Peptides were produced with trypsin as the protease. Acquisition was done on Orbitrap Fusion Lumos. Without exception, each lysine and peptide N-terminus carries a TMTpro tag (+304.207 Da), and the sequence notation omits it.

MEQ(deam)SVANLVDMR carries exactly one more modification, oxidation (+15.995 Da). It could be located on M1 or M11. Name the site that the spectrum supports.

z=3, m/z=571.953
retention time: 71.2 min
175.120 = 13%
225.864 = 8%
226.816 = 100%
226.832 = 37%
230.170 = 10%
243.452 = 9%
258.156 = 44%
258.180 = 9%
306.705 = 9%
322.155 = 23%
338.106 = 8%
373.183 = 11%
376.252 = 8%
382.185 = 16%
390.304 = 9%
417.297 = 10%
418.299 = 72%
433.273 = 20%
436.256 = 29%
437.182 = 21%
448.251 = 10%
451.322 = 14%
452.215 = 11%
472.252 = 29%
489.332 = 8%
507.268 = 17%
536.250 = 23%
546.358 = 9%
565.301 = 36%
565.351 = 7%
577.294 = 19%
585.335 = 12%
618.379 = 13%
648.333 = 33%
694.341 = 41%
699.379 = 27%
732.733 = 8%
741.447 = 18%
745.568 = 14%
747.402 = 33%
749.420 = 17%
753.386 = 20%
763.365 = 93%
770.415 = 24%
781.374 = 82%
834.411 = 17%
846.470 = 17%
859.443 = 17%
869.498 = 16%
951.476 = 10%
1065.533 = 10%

M11 is the modified position, so the peptide reads MEQ(deam)SVANLVDM(ox)R. b2 at 565.301, b3 at 694.341 and b4 at 781.374: consistent with M11, not with M1.

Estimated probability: 99%
Matched peaks: b4 781.37, y2-64 258.16, b3 694.34, b2 565.30, y4-64 472.25, b1 436.26, y6-64 699.38, y7-64 770.42, y2 322.16, y4 536.25, y3 437.18, y7 834.41, y1 175.12, y5-64 585.34, y6-18^2 373.18, b6 951.48, b7 1065.53